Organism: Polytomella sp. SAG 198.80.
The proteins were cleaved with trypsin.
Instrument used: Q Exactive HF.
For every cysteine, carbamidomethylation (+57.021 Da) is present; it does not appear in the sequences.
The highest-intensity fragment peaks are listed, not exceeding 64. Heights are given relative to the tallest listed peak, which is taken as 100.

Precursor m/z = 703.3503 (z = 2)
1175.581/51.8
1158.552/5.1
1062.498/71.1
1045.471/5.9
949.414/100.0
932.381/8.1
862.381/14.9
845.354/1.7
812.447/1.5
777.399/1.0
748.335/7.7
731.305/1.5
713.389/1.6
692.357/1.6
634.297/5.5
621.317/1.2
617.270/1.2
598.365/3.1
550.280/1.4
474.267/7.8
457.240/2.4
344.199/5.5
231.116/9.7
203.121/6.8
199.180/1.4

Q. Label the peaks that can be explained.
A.
474.267  y4
634.297  y5 +C
748.335  y6 +N
862.381  y7 +N
949.414  y8 +S
1062.498  y9 +I
1175.581  y10 +I
231.116  b2 +MV
344.199  b3 +I
457.240  y4-NH3
617.270  y5-NH3
845.354  y7-NH3
932.381  y8-NH3
1045.471  y9-NH3
1158.552  y10-NH3
203.121  a2

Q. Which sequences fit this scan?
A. MVIISNNCPTTR
How sure: secure, 99%
Other contenders: nothing close

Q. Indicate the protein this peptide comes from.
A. Ribosomal protein eL8/eL30/eS12/Gadd45 domain-containing protein (PPAR00522_LOCUS7773, A0A7S0YE62, Polytomella parva), residues 45 to 56.

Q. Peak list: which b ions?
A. b2 and b3.